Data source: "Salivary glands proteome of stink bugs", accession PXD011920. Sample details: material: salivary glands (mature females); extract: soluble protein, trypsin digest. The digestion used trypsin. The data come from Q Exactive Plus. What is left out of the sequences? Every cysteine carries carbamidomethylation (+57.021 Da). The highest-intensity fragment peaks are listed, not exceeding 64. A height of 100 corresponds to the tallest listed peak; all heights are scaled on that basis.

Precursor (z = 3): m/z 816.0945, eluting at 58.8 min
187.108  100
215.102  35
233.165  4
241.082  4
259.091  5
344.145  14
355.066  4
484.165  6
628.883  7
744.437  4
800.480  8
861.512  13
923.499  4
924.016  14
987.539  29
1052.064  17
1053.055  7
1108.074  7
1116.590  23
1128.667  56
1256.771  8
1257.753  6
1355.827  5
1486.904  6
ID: no confident match